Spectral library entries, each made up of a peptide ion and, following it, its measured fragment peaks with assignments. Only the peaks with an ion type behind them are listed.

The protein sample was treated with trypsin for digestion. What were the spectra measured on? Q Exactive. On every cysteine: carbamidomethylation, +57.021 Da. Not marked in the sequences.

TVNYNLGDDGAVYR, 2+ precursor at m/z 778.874
112.09 → 1.8 R-NH3 immonium
136.08 → 29.6 Y immonium
158.09 → 4.1 y(1)-NH3
173.13 → 100.0 a(2)
175.12 → 26.6 y(1)
183.11 → 2.7 b(2)-H2O
200.14 → 2.6 internal NL-CO
201.12 → 38.3 b(2)
214.12 → 2.8 internal VN
228.13 → 2.5 internal NL
244.09 → 3.6 internal DGA
250.12 → 21.4 internal NY-CO
278.11 → 21.9 internal NY
315.17 → 19.9 b(3)
321.16 → 8.0 y(2)-NH3
338.18 → 8.8 y(2)
343.16 → 2.0 internal DGAV
377.18 → 2.3 internal VNY
392.16 → 9.1 internal NYN
437.25 → 2.6 y(3)
460.22 → 1.8 b(4)-H2O
478.23 → 3.8 b(4)
565.31 → 65.4 y(5)
680.34 → 34.6 y(6)
795.36 → 4.7 y(7)
852.39 → 65.1 y(8)
965.47 → 30.9 y(9)
1062.48 → 10.0 y(10)-NH3
1079.52 → 22.2 y(10)
1242.57 → 8.2 y(11)
1356.61 → 11.7 y(12)
Estimated probability: 99%

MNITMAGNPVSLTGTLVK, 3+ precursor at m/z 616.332
104.05 → 54.0 M immonium
129.10 → 32.3 y(1)-H2O
130.09 → 11.9 y(1)-NH3
147.11 → 23.0 y(1)
169.13 → 58.8 internal PV-CO
172.07 → 4.5 internal GN
173.13 → 14.4 internal SL-CO
187.14 → 9.1 internal IT-CO
197.13 → 12.1 internal PV
201.12 → 15.9 internal SL
203.09 → 5.5 internal MA
215.14 → 7.4 internal IT
229.06 → 6.6 b(2)-NH3
243.11 → 8.0 internal AGN
246.09 → 52.9 b(2)
246.18 → 23.4 y(2)
284.16 → 8.8 internal PVS
311.17 → 7.6 internal NPV
359.17 → 7.7 b(3)
359.27 → 6.0 y(3)
517.34 → 9.0 y(5)
555.31 → 28.1 internal PVSLTG
618.38 → 25.7 y(6)
731.46 → 11.7 y(7)
818.50 → 100.0 y(8)
Estimated probability: 99%

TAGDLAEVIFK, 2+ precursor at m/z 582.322
120.08 → 22.0 F immonium
129.07 → 3.6 internal AG
129.10 → 21.7 y(1)-H2O
130.09 → 9.9 y(1)-NH3
145.10 → 100.0 a(2)
147.11 → 15.3 y(1)
157.13 → 5.0 internal LA-CO
173.09 → 36.8 b(2)
185.13 → 5.3 internal LA
185.17 → 8.5 internal VI-CO
201.09 → 11.1 internal AE
201.12 → 38.3 internal DL-CO
213.16 → 4.9 internal VI
229.12 → 8.4 internal DL
230.11 → 2.8 b(3)
233.16 → 2.4 internal IF-CO
244.09 → 7.7 internal AGD
261.16 → 3.2 internal IF
276.17 → 2.4 y(2)-H2O
286.14 → 7.1 internal GDL
294.18 → 19.1 y(2)
300.16 → 17.0 internal DLA
314.17 → 6.7 internal LAE
345.14 → 5.3 b(4)
357.18 → 5.3 internal AGDL
407.27 → 11.8 y(3)
413.24 → 6.4 internal LAEV
506.34 → 7.5 y(4)
635.37 → 4.0 y(5)
706.42 → 12.0 y(6)
819.50 → 3.5 y(7)
991.54 → 10.1 y(9)
Estimated probability: 99%